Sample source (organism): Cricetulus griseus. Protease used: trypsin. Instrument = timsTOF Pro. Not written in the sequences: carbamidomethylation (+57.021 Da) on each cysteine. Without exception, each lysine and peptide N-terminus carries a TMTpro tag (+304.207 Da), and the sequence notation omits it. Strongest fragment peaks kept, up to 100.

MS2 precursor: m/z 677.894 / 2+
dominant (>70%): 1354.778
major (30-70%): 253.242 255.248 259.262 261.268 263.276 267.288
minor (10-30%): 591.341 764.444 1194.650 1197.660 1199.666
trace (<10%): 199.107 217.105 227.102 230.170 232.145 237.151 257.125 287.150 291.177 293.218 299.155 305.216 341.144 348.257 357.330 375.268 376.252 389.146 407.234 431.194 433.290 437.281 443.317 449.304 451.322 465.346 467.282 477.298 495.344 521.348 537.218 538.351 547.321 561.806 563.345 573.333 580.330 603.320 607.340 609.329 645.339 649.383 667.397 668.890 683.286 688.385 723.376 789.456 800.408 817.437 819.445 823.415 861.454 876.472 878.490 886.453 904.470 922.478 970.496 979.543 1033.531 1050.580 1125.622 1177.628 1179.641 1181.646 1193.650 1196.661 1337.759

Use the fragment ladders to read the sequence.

The uncharged mass of the precursor at m/z 677.894 (2+) is 1353.773 Da.

y series, read from the C-terminus, starting from water plus a proton (19.018):
y1 451.322: +432.304 = K(+304.21)
y2 538.351: +87.029 = S
y3 667.397: +129.046 = E
y4 764.444: +97.047 = P
y5 878.490: +114.046 = N
y6 979.543: +101.053 = T
Going from the last y ion to the whole peptide (MH+): 375.24 = A with the terminal +304.21

The b series is read from the N-terminus and starts from a proton (1.007):
b1 376.252: +375.245 = A with the terminal +304.21
b2 477.298: +101.046 = T
b3 591.341: +114.043 = N
b5 817.437: +226.096 = maybe E + P; order not shown
b6 904.470: +87.033 = S
MH+ minus water minus the last b ion: 432.30 = K(+304.21)

The peptide comes out as ATNPESK, calculated mass 1353.775 Da.

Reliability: confident
Labelled peaks: cleaved tag at 305.22 | a(1) at 348.26 | b(1) at 376.25 | a(2) at 449.30 | y(1) at 451.32 | b(2) at 477.30 | y(2) at 538.35 | a(3) at 563.35 | b(3)-H2O at 573.33 | b(3) at 591.34 | y(3)-H2O at 649.38 | y(3) at 667.40 | prec-H2O(2+) at 668.89 | y(4) at 764.44 | b(5)-NH3 at 800.41 | b(5) at 817.44 | y(5)-NH3 at 861.45 | a(6) at 876.47 | y(5) at 878.49 | b(6)-H2O at 886.45 | b(6) at 904.47 | y(6) at 979.54 | prec at 1354.78